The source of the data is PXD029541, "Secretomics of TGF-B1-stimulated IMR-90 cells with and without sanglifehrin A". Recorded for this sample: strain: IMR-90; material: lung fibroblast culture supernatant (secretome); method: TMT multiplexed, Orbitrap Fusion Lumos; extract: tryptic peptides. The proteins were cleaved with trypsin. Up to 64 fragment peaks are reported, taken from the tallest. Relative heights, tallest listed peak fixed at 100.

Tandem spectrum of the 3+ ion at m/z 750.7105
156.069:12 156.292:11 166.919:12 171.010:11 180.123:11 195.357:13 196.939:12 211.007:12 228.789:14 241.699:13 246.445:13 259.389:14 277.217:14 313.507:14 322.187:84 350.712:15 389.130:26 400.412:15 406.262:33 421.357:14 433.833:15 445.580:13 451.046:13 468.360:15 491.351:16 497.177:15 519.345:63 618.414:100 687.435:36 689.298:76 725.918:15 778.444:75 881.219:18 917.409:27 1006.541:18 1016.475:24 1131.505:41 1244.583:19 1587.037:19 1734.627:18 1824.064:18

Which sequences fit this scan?
- [TMTpro]-TIVC[Carbamidomethyl]PMIDVIDHDDFR, almost certain, 99%

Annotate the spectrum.
ion	m/z
y_2	322.187
internal C[Carbamidomethyl]PM	389.130
b_1	406.262
a_2	491.351
b_2	519.345
b_3	618.414
y_5	689.298
b_4	778.444
y_7	917.409
b_6	1006.541
y_8	1016.475
y_9	1131.505
y_10	1244.583

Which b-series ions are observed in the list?
b1, b2, b3, b4 and b6.